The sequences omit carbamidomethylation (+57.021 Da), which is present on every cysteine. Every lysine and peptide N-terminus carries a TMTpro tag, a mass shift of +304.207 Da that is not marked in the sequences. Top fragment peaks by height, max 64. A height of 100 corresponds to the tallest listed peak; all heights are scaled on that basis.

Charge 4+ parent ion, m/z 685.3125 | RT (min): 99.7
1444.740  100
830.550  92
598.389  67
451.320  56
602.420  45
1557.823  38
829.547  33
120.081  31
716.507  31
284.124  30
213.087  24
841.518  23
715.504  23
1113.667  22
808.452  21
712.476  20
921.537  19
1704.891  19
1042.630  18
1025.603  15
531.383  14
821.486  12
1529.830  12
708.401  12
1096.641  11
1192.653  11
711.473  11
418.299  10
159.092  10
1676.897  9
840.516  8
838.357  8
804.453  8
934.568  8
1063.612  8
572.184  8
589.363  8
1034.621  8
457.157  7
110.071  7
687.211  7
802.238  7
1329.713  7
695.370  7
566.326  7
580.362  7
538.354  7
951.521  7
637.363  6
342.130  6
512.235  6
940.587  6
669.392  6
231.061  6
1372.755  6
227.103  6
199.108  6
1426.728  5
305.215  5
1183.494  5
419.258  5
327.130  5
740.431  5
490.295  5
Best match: NFAALLEEHDIFVPEDDDDDD
How sure: confident, 99%
PTMs: only the fixed ones
Matched intensity: 33%
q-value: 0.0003
Precursor neutral mass: 2737.221 Da
Stretches of unproven order: V13-D21
Assigned peaks: 110.071 H immonium, 120.081 F immonium, 231.061 y2-H2O+, 305.215 intact tag, 342.130 internal-PED, 419.258 b1+, 457.157 internal-PEDD, 566.326 b2+, 572.184 internal-PEDDD, 637.363 b3+, 687.211 internal-PEDDDD, 708.401 b4+, 804.453 b5-NH3+, 821.486 b5+, 934.568 b6+, 1063.612 b7+, 1192.653 b8+, 1329.713 b9+, 1426.728 b10-H2O+, 1444.740 b10+, 1529.830 a11+, 1557.823 b11+, 1676.897 a12+, 1704.891 b12+

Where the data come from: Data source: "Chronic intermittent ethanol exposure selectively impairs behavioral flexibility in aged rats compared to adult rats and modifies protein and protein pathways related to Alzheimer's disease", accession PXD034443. Sample source (organism): Rattus norvegicus. Digestion protease: trypsin. What were the spectra measured on? Q Exactive HF.